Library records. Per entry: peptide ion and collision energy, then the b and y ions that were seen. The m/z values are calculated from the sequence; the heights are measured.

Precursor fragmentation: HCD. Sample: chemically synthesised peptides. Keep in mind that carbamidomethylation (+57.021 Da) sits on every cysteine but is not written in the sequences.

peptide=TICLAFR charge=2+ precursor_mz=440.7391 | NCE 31
175.119  9 y1+; 215.139  15 b2+; 322.187  3 y2+; 333.673  8 y5++
375.170  4 b3+; 390.215  1 y6++; 393.224  17 y3+; 488.254  1 b4+
506.309  19 y4+; 666.339  100 y5+; 779.423  1 y6+

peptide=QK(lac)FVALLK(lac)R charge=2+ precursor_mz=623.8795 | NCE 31
175.119  59 y1+; 329.182  55 b2+; 375.235  27 y2+; 459.792  7 y7++
476.250  9 b3+; 488.319  30 y3+; 559.850  1 y8++; 601.403  36 y4+
646.356  3 b5+; 672.440  82 y5+; 771.509  70 y6+; 918.577  100 y7+
1118.693  1 y8+

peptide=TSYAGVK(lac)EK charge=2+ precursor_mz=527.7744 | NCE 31
147.113  21 y1+; 189.087  57 b2+; 276.155  10 y2+; 288.174  1 y4++
352.150  11 b3+; 352.203  7 y6++; 390.200  1 b7++; 423.187  8 b4+
433.735  7 y7++; 476.271  35 y3+; 575.340  8 y4+; 579.277  1 b6+
632.361  81 y5+; 703.398  100 y6+; 866.462  64 y7+; 953.494  14 y8+

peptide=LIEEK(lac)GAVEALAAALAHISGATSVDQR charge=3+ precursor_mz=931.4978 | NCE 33
175.119  15 y1+; 227.175  42 b2+; 303.178  100 y2+; 353.180  3 y6++
356.218  17 b3+; 418.204  6 y3+; 485.261  11 b4+; 521.277  3 b9++
585.797  9 y11++; 604.305  7 y5+; 613.337  4 b11++; 621.315  7 y12++
684.374  2 b13++; 685.377  5 b5+; 705.353  6 y6+; 713.376  5 y14++
748.894  8 y15++; 776.390  5 y7+; 784.413  19 y16++; 813.435  6 b7+
833.411  18 y8+; 840.955  9 y17++; 876.474  19 y18++; 920.443  76 y9+
940.995  30 y19++; 990.529  25 y20++; 1026.048  12 y21++; 1033.527  48 y10+
1054.558  48 y22++; 1112.583  5 b10+; 1154.616  16 y23++; 1170.586  77 y11+
1219.138  8 y24++; 1241.623  60 y12+; 1283.659  10 y25++; 1354.707  34 y13+
1425.745  26 y14+; 1496.782  29 y15+; 1567.819  24 y16+; 1680.903  7 y17+
1751.940  6 y18+; 1880.982  4 y19+

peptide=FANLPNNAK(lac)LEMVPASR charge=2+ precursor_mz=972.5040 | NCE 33
175.119  10 y1+; 219.113  15 b2+; 262.151  3 y2+; 333.156  48 b3+
333.188  2 y3+; 430.241  48 y4+; 446.240  5 b4+; 529.309  10 y5+
660.350  10 y6+; 749.888  12 y13++; 771.378  2 b7+; 789.392  15 y7+
806.414  4 b14++; 806.430  4 y14++; 842.416  3 b8+; 902.476  20 y8+
1042.532  3 b9+; 1102.593  20 y9+; 1173.630  12 y10+; 1287.673  11 y11+
1401.715  10 y12+; 1498.768  100 y13+

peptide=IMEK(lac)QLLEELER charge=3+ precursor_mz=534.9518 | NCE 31
175.119  50 y1+; 245.132  34 b2+; 287.649  4 b4++; 304.162  12 y2+
351.678  10 b5++; 374.174  11 b3+; 417.246  25 y3+; 464.762  12 b7++
529.284  5 b8++; 574.291  9 b4+; 675.331  100 y5+; 702.349  32 b5+
788.415  51 y6+; 815.433  9 b6+; 901.499  10 y7+; 1029.557  2 y8+

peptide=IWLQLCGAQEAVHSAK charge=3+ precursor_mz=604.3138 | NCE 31
147.113  70 y1+; 218.150  15 y2+; 271.158  8 y5++; 300.171  100 b2+
305.182  25 y3+; 306.677  1 y6++; 413.255  4 b3+; 435.227  2 y8++
442.241  39 y4+; 470.746  1 y9++; 499.257  6 y10++; 541.309  21 y5+
541.313  21 b4+; 579.272  22 y11++; 612.346  17 y6+; 635.814  28 y12++
699.843  12 y13++; 741.389  26 y7+; 756.385  12 y14++; 797.396  2 b14++
832.914  5 b15++; 849.425  9 y15++; 869.448  32 y8+; 940.485  3 y9+
997.506  25 y10+; 1070.545  1 b9+; 1157.537  12 y11+; 1270.621  19 y12+
1270.625  19 b11+; 1398.679  1 y13+; 1511.763  2 y14+

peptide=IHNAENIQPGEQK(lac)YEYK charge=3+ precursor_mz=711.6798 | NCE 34
147.113  19 y1+; 251.150  19 b2+; 283.140  2 b5++; 310.176  18 y2+
340.162  15 b6++; 365.193  13 b3+; 396.704  4 b7++; 436.230  12 b4+
439.219  4 y3+; 565.273  22 b5+; 602.282  13 y4+; 602.291  13 b11++
607.290  39 y9++; 679.316  100 b6+; 766.379  2 b13++; 792.400  34 b7+
802.398  19 y5+; 920.458  15 b8+; 930.457  10 y6+; 1017.511  3 b9+
1059.499  5 y7+; 1116.521  20 y8+; 1213.573  95 y9+

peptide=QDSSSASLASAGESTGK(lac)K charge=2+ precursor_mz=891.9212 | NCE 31
147.113  12 y1+; 244.093  13 b2+; 331.125  8 b3+; 347.229  9 y2+
404.250  16 y3+; 418.157  1 b4+; 505.298  12 y4+; 576.226  4 b6+
592.330  16 y5+; 663.258  4 b7+; 721.373  5 y6+; 776.342  5 b8+
778.394  43 y7+; 849.431  100 y8+; 936.463  45 y9+; 1007.500  43 y10+
1120.584  10 y11+; 1207.616  17 y12+; 1278.654  11 y13+; 1365.686  2 y14+
1436.614  1 b16+; 1452.718  3 y15+; 1539.750  3 y16+